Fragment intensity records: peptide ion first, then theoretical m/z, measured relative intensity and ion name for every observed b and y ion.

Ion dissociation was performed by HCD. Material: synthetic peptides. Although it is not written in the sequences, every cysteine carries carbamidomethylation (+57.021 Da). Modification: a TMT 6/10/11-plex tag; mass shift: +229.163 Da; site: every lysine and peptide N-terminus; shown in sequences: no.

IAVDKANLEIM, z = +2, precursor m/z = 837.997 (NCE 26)
[263.14, 1] y_2 | [343.25, 13] b_1 | [414.29, 6] b_2 | [493.33, 4] b_5^2 | [513.36, 5] b_3 |
[528.84, 5] b_6^2 | [585.87, 11] b_7^2 | [628.39, 20] b_4 | [642.41, 23] b_8^2 | [706.93, 85] b_9^2 |
[763.47, 100] b_10^2 | [1047.61, 9] y_7 | [1162.63, 2] y_8 | [1261.70, 1] y_9 | [1332.74, 4] y_10

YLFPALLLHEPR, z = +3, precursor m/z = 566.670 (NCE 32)
[175.12, 7] y_1 | [269.64, 41] y_4^2 | [272.17, 72] y_2 | [326.18, 22] y_5^2 | [382.72, 15] y_6^2 |
[393.23, 6] b_1 | [401.21, 17] y_3 | [439.27, 12] y_7^2 | [506.32, 28] b_2 | [523.31, 12] y_9^2 |
[538.27, 96] y_4 | [596.85, 2] y_10^2 | [649.40, 6] b_9^2 | [651.36, 75] y_5 | [653.39, 85] b_3 |
[713.92, 23] b_10^2 | [750.44, 2] b_4 | [764.44, 56] y_6 | [821.48, 100] b_5 | [877.53, 23] y_7 |
[934.56, 64] b_6 | [948.56, 11] y_8 | [1045.62, 8] y_9 | [1047.64, 28] b_7 | [1160.73, 14] b_8

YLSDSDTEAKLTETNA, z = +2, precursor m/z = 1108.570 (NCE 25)
[305.15, 3] y_3 | [393.23, 33] b_1 | [506.32, 29] b_2 | [535.24, 4] y_5 | [593.35, 10] b_3 |
[648.32, 4] y_6 | [708.38, 83] b_4 | [784.91, 38] b_10^2 | [795.41, 6] b_5 | [841.46, 48] b_11^2 |
[891.98, 40] b_12^2 | [910.44, 48] b_6 | [956.50, 100] b_13^2 | [1005.58, 12] y_7 | [1007.03, 60] b_14^2 |
[1011.48, 5] b_7 | [1064.05, 69] b_15^2 | [1076.61, 25] y_8 | [1140.53, 18] b_8 | [1205.66, 4] y_9 |
[1211.56, 5] b_9 | [1306.71, 29] y_10 | [1421.73, 3] y_11 | [1508.76, 24] y_12 | [1710.82, 6] y_14

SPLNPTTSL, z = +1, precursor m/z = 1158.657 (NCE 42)
[132.10, 2] y_1 | [219.13, 9] y_2 | [317.20, 100] b_1 | [320.18, 3] y_3 | [414.26, 12] b_2 |
[421.23, 1] y_4 | [518.28, 4] y_5 | [527.34, 31] b_3 | [641.38, 27] b_4 | [738.43, 2] b_5